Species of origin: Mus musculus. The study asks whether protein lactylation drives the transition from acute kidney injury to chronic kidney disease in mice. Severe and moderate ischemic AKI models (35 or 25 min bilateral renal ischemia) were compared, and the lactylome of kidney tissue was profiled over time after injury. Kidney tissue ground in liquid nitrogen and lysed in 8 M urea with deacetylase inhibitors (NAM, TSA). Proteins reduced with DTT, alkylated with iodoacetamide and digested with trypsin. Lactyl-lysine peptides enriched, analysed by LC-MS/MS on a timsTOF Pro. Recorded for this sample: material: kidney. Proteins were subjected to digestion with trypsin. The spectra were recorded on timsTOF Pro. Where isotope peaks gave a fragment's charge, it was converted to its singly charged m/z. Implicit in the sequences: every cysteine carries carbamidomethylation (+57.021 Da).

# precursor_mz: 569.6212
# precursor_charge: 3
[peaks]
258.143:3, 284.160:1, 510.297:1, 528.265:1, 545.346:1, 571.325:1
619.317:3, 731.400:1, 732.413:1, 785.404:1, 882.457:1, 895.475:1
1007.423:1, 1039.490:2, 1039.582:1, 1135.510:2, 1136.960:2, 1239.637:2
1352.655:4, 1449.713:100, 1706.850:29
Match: GK(+72.02)PDVVVKEDEEYK
Conf.: weak, 40%
Not ruled out: -
Neutral mass: 1705.842 Da
Interpreted peaks: 258.143 -> b2 | 619.317 -> y10^2 | 1039.490 -> y8 | 1352.655 -> y11 | 1449.713 -> y12 | 1706.850 -> precursor